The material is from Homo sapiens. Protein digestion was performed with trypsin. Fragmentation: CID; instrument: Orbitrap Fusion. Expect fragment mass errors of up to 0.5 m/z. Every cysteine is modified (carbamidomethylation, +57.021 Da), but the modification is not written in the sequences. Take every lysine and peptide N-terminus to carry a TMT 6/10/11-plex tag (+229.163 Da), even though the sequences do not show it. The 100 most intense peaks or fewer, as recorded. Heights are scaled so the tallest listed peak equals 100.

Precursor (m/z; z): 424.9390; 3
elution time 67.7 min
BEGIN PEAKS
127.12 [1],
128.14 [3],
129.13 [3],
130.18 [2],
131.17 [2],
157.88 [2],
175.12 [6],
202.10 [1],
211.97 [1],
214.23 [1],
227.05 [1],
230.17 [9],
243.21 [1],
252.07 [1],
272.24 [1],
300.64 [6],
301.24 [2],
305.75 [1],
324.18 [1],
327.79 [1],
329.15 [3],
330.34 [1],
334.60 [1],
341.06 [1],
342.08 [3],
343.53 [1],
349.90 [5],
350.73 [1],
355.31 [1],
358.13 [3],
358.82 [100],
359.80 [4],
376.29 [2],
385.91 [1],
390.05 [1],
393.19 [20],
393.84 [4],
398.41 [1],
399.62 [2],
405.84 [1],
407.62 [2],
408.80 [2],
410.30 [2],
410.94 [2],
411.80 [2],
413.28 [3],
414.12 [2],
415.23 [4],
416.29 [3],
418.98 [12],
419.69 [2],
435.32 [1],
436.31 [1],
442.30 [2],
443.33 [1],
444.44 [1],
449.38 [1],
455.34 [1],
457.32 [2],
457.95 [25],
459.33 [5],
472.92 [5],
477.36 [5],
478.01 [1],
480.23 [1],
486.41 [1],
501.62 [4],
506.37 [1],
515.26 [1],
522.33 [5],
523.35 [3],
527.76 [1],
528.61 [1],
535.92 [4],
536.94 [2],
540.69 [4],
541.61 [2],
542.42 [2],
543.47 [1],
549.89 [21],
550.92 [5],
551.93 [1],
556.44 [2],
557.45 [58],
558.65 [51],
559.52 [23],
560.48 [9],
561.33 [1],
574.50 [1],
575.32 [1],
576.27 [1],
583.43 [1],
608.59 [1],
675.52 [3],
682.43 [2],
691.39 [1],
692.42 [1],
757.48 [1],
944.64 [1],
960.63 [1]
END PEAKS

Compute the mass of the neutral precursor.
1271.795 Da [(m/z − 1.00728) × 3].

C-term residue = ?
R, that is, arginine.

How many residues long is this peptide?
It has 7 residues.

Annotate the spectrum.
y1 175.12
b1 329.15
y3-NH3 342.08
y4++ 358.82
precursor-H2O+++ 418.98
b2 442.30
b2 isotope 443.33
b4++ 457.95
y6++ 472.92
b6++ 549.89
b3 557.45

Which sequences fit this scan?
VLDKPSR (prob. 99%)

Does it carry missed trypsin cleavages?
No, none.

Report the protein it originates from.
Periphilin-1 (PPHLN1, Q8NEY8), residues 217 to 223.

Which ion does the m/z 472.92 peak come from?
At m/z 472.92 the ion is y6++, which denotes the last 6 residues (LDKPSR), charge 2+.

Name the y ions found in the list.
y1, y4 and y6.